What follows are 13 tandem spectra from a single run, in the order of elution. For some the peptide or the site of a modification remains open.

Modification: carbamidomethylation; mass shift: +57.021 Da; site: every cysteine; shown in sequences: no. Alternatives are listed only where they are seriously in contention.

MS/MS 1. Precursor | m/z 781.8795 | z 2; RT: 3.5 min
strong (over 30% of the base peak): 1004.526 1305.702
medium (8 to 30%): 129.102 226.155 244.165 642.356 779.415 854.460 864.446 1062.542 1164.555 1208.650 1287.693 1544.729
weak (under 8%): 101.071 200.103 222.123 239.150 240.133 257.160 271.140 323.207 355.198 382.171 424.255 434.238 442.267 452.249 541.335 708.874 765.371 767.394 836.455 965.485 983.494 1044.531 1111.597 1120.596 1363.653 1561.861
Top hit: QAAQCPQHPGEALR 90%
Formula: C64H103N23O21S | Calculated monoisotopic mass: 1561.7420 Da | Explained intensity: 23%
Peak assignments: 642.36: y6 | 779.42: y7 | 1004.53: y9 | 1164.56: y10 | 1363.65: y12 | 200.10: b2 | 271.14: b3 | 382.17: b4-NH3 | 101.07: a1

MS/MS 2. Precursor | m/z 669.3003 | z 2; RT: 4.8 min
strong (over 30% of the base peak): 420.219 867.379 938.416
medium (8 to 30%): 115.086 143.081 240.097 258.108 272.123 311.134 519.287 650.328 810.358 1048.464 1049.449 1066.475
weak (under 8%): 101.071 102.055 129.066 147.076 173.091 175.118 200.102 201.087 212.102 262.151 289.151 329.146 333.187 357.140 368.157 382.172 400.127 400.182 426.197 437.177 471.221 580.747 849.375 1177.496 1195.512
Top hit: AAEQAGCMVSASR 99%
Formula: C51H88N18O20S2 | Calculated monoisotopic mass: 1336.5864 Da | Explained intensity: 95%
Peak assignments: 175.12: y1 | 262.15: y2 | 333.19: y3 | 420.22: y4 | 519.29: y5 | 650.33: y6 | 810.36: y7 | 867.38: y8 | 938.42: y9 | 1066.48: y10 | 1195.51: y11 | 143.08: b2 | 272.12: b3 | 400.18: b4 | 471.22: b5 | 849.38: y8-H2O | 1048.46: y10-H2O | 1049.45: y10-NH3 | 1177.50: y11-H2O | 382.17: b4-H2O | 115.09: a2 | 129.07: internal-AG | 173.09: internal-AE-CO | 200.10: internal-QA | 201.09: internal-AE | 240.10: internal-EQ-H2O | 258.11: internal-EQ | 311.13: internal-AEQ-H2O | 329.15: internal-AEQ | 101.07: Imm-Q | 102.06: Imm-E

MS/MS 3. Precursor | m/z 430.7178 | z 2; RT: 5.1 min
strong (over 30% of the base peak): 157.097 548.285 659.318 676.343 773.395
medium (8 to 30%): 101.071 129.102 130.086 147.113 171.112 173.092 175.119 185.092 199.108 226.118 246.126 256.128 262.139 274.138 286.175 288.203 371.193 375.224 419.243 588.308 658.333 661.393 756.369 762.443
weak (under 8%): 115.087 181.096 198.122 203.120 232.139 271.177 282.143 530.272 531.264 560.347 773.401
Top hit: SPQEMLR 99%
Formula: C35H61N11O12S | Calculated monoisotopic mass: 859.4222 Da | Explained intensity: 63%
Peak assignments: 175.12: y1 | 288.20: y2 | 419.24: y3 | 548.29: y4 | 676.34: y5 | 773.40: y6 | 185.09: b2 | 271.18: y2-NH3 | 530.27: y4-H2O | 531.26: y4-NH3 | 658.33: y5-H2O | 659.32: y5-NH3 | 756.37: y6-NH3 | 157.10: a2 | 198.12: internal-PQ-CO | 226.12: internal-PQ | 101.07: Imm-Q

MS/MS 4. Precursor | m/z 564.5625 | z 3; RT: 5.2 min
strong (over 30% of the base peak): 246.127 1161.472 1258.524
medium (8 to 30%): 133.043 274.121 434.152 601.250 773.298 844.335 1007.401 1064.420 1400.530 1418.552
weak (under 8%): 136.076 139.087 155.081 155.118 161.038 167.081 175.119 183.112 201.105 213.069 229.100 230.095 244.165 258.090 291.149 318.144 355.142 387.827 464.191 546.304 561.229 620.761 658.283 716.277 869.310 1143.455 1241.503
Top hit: CICPPGYAGDHCER 99%
Formula: C68H102N22O23S3 | Calculated monoisotopic mass: 1690.6650 Da | Explained intensity: 89%
Peak assignments: 175.12: y1 | 464.19: y3 | 601.25: y4 | 716.28: y5 | 773.30: y6 | 844.34: y7 | 1007.40: y8 | 1064.42: y9 | 1161.47: y10 | 1258.52: y11 | 1418.55: y12 | 274.12: b2 | 434.15: b3 | 1143.46: y10-H2O | 1241.50: y11-NH3 | 620.76: y11-H2O^2+ | 133.04: a1 | 246.13: a2 | 155.08: internal-PG | 230.10: internal-CP-CO | 258.09: internal-CP | 318.14: internal-PGY | 355.14: internal-CPP | 561.23: internal-PGYAGD | 136.08: Imm-Y

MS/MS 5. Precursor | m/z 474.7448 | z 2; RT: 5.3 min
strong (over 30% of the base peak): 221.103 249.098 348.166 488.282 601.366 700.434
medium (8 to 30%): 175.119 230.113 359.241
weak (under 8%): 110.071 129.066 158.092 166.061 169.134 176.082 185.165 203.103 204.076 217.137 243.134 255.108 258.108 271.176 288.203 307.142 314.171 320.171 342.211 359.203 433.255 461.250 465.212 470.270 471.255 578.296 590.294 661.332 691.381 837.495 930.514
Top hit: SEMIEAIR 90%
Formula: C39H69N11O14S | Calculated monoisotopic mass: 947.4746 Da | Explained intensity: 34%
Peak assignments: 175.12: y1 | 288.20: y2 | 359.24: y3 | 488.28: y4 | 601.37: y5 | 158.09: y1-NH3 | 271.18: y2-NH3 | 342.21: y3-NH3 | 470.27: y4-H2O | 471.26: y4-NH3 | 314.17: internal-IEA

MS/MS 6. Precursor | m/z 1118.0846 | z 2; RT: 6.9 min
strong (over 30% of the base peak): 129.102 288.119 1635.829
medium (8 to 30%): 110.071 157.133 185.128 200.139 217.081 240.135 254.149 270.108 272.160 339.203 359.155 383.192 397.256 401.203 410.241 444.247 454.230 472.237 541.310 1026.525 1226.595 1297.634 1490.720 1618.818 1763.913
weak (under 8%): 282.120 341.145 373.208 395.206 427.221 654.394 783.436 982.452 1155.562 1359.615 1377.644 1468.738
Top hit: LASEAKPAAVAAENEEIGSHIK 99%
Formula: C96H159N27O34 | Calculated monoisotopic mass: 2234.1543 Da | Explained intensity: 93%
Peak assignments: 397.26: y3 | 541.31: y5 | 654.39: y6 | 783.44: y7 | 1026.53: y9 | 1155.56: y10 | 1226.60: y11 | 1297.63: y12 | 1635.83: y16 | 1763.91: y17 | 185.13: b2 | 272.16: b3 | 401.20: b4 | 472.24: b5 | 129.10: y1-H2O | 1618.82: y16-NH3 | 254.15: b3-H2O | 383.19: b4-H2O | 454.23: b5-H2O | 157.13: a2 | 373.21: a4 | 444.25: a5 | 200.14: internal-AK | 217.08: internal-SE | 240.14: internal-PAA | 270.11: internal-ASE-H2O | 282.12: internal-GSH | 288.12: internal-ASE | 339.20: internal-PAAV | 359.16: internal-ASEA | 395.21: internal-IGSH | 410.24: internal-PAAVA | 110.07: Imm-H

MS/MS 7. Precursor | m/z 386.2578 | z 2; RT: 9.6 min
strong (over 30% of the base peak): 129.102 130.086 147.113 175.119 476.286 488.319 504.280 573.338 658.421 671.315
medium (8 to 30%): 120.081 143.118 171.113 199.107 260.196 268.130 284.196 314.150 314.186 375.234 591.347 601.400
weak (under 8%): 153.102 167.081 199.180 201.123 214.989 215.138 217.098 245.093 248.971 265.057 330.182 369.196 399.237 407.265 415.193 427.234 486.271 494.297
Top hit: LGILTVR 40% or LGLLTVR 40% or LGLLSLR 10%
Peak assignments for the first candidate: 175.12: y1 | 375.23: y3 | 488.32: y4 | 601.40: y5 | 658.42: y6 | 171.11: b2 | 284.20: b3 | 153.10: b2-H2O | 143.12: a2

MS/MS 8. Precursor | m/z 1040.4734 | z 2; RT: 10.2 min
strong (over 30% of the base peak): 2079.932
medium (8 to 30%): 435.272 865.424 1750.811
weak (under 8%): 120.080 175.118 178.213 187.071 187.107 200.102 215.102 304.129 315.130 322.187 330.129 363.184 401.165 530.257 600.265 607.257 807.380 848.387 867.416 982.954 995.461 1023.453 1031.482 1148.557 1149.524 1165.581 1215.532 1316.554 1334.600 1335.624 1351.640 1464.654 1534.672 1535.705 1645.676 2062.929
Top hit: DVDAQAEGEGSRPSMDLFR 99%
Formula: C85H134N26O33S | Calculated monoisotopic mass: 2078.9327 Da | Explained intensity: 86%
Peak assignments: 175.12: y1 | 322.19: y2 | 435.27: y3 | 865.42: y7 | 1165.58: y10 | 1351.64: y12 | 1750.81: y16 | 982.95: y18^2+ | 215.10: b2 | 330.13: b3 | 401.17: b4 | 600.27: b6 | 1215.53: b12 | 1645.68: b16 | 848.39: y7-NH3 | 1148.56: y10-NH3 | 1334.60: y12-NH3 | 187.11: a2 | 2079.93: precursor | 187.07: internal-DA | 200.10: internal-AQ | 315.13: internal-DAQ | 120.08: Imm-F

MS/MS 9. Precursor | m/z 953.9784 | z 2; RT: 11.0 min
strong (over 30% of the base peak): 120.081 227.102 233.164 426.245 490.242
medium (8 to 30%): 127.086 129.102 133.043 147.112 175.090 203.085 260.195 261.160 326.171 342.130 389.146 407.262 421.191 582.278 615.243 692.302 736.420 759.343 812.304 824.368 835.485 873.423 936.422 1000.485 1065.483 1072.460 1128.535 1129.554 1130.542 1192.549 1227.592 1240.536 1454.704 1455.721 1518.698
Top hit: FICASNQNHVLTDFIK 90%
Formula: C85H131N23O25S | Calculated monoisotopic mass: 1905.9407 Da | Explained intensity: 31%
Peak assignments: 147.11: y1 | 260.20: y2 | 407.26: y3 | 736.42: y6 | 835.49: y7 | 261.16: b2 | 421.19: b3 | 1072.46: b9 | 824.37: b14^2+ | 129.10: y1-H2O | 233.16: a2 | 120.08: Imm-F | 133.04: Imm-C(cam)

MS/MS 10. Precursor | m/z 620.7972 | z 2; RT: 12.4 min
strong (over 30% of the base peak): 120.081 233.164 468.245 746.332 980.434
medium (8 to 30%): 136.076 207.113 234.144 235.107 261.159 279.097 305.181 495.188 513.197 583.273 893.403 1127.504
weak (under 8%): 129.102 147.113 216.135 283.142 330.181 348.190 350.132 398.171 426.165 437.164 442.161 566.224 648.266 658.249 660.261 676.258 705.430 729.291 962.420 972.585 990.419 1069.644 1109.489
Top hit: LFSFYDYASK 99%
Formula: C61H81N11O17 | Calculated monoisotopic mass: 1239.5812 Da | Explained intensity: 92%
Peak assignments: 147.11: y1 | 234.14: y2 | 305.18: y3 | 468.25: y4 | 583.27: y5 | 746.33: y6 | 893.40: y7 | 980.43: y8 | 1127.50: y9 | 261.16: b2 | 348.19: b3 | 129.10: y1-H2O | 216.14: y2-H2O | 962.42: y8-H2O | 1109.49: y9-H2O | 330.18: b3-H2O | 233.16: a2 | 207.11: internal-FS-CO | 235.11: internal-FS | 279.10: internal-YD | 350.13: internal-DYA | 398.17: internal-SFY | 426.17: internal-FYD | 437.16: internal-DYAS | 442.16: internal-YDY | 513.20: internal-SFYD | 120.08: Imm-F | 136.08: Imm-Y

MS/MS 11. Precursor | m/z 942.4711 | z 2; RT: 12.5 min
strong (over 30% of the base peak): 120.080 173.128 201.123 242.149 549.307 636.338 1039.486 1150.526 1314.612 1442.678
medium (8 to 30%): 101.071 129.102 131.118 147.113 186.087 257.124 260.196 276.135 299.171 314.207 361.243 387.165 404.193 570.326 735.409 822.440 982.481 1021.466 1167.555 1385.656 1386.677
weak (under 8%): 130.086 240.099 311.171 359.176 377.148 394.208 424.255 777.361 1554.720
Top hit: SLIQGAFQGCSVSGMTLK 99%
Formula: C80H134N22O26S2 | Calculated monoisotopic mass: 1882.9281 Da | Explained intensity: 92%
Peak assignments: 147.11: y1 | 260.20: y2 | 361.24: y3 | 549.31: y5 | 636.34: y6 | 735.41: y7 | 822.44: y8 | 982.48: y9 | 1039.49: y10 | 1167.56: y11 | 1314.61: y12 | 1385.66: y13 | 1442.68: y14 | 201.12: b2 | 314.21: b3 | 570.33: b6 | 129.10: y1-H2O | 130.09: y1-NH3 | 1150.53: y11-NH3 | 777.36: y15-NH3^2+ | 424.26: b4-H2O | 173.13: a2 | 186.09: internal-QG | 242.15: internal-IQ | 257.12: internal-QGA | 276.14: internal-FQ | 299.17: internal-IQG | 377.15: internal-SGMT | 404.19: internal-QGAF | 101.07: Imm-Q | 120.08: Imm-F

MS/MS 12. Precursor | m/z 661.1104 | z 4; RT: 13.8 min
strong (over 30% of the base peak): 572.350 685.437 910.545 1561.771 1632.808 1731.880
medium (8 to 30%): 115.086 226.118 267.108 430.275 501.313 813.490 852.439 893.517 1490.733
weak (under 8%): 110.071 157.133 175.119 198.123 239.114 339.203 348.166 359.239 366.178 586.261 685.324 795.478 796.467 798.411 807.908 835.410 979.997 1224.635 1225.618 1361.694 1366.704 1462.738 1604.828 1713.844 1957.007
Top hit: HEVGYVLGQLQHEAAVPQLAAALAR 99%
Formula: C118H189N35O34 | Calculated monoisotopic mass: 2640.4136 Da | Explained intensity: 90%
Peak assignments: 175.12: y1 | 359.24: y3 | 430.28: y4 | 501.31: y5 | 572.35: y6 | 685.44: y7 | 813.49: y8 | 910.55: y9 | 267.11: b2 | 366.18: b3 | 586.26: b5 | 685.32: b6 | 798.41: b7 | 1224.64: b11 | 1361.69: b12 | 1490.73: b13 | 1561.77: b14 | 1632.81: b15 | 1731.88: b16 | 796.47: y8-NH3 | 893.52: y9-NH3 | 348.17: b3-H2O | 807.91: b15-H2O^2+ | 239.11: a2 | 1462.74: a13 | 198.12: internal-PQ-CO | 226.12: internal-PQ | 339.20: internal-PQL | 110.07: Imm-H

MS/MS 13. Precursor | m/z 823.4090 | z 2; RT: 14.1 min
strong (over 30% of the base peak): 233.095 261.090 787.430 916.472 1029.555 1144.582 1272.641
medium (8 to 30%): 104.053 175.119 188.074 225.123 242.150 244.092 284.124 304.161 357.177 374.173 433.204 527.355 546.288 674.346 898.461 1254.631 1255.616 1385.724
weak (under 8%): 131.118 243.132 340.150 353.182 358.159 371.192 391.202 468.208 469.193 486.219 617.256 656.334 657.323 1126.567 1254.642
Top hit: MELQDLELQLEER 99%
Formula: C69H116N18O26S | Calculated monoisotopic mass: 1644.8029 Da | Explained intensity: 93%
Peak assignments: 175.12: y1 | 304.16: y2 | 433.20: y3 | 546.29: y4 | 674.35: y5 | 787.43: y6 | 916.47: y7 | 1029.56: y8 | 1144.58: y9 | 1272.64: y10 | 1385.72: y11 | 261.09: b2 | 374.17: b3 | 617.26: b5 | 656.33: y5-H2O | 657.32: y5-NH3 | 898.46: y7-H2O | 1126.57: y9-H2O | 1254.63: y10-H2O | 1255.62: y10-NH3 | 233.10: a2 | 225.12: internal-EL-H2O | 242.15: internal-LQ | 243.13: internal-EL | 244.09: internal-QD | 340.15: internal-DLE-H2O | 353.18: internal-ELQ-H2O | 357.18: internal-LQD | 358.16: internal-DLE | 371.19: internal-ELQ | 486.22: internal-ELQD | 104.05: Imm-M

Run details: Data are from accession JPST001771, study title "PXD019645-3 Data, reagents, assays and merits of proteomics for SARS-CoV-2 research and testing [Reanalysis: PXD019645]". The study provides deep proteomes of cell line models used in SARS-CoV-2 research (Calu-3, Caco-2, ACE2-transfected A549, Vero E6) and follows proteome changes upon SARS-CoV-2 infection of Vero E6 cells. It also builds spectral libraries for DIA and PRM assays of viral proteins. Conditions of this sample: material: cells. The proteins underwent trypsin digestion. The experiment used Orbitrap Fusion Lumos as its mass spectrometer.